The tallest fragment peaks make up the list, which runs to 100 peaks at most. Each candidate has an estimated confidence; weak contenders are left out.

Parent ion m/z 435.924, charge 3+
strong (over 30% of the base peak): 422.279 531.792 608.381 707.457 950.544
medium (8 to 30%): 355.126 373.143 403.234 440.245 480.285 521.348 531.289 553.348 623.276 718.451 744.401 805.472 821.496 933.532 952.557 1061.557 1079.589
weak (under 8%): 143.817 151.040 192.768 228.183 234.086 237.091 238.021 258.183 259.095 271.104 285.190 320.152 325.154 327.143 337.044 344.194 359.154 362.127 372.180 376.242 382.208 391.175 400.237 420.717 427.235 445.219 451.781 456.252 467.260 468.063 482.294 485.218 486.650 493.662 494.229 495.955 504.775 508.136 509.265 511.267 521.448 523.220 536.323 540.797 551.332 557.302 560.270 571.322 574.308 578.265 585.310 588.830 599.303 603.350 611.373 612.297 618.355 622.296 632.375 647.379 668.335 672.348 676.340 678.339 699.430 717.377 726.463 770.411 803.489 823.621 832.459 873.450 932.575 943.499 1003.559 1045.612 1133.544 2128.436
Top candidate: LLEENVSVFKK
Confidence: 0.99
Runners-up: nothing close
PTMs: none
Calculated monoisotopic mass: 1304.7340 Da
Share of listed intensity explained: 42%
Backbone bonds with an ion: 7 of 10
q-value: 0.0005
Protein match: Structural maintenance of chromosomes protein 4 (Smc4, Q8CG47)
Location: 856-866
Protein's organism: Mus musculus
Precursor neutral mass: 1304.750 Da
Ions assigned:
422.279 y3
521.348 y4
608.381 y5
707.457 y6
821.496 y7
950.544 y8
1079.589 y9
599.303 b5
258.183 y2-NH3
803.489 y7-H2O
467.260 y8-NH3^2+
1061.557 y9-H2O
531.289 y9-H2O^2+
531.792 y9-NH3^2+
571.322 b10-H2O^2+
372.180 int LEE

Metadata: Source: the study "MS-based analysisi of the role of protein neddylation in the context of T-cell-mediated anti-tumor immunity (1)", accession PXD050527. The sample was prepared from Mus musculus. Sample conditions: extract: SDS-PAGE lane, in-gel tryptic digest. The enzyme used for digestion was trypsin. The spectra were recorded on timsTOF Pro.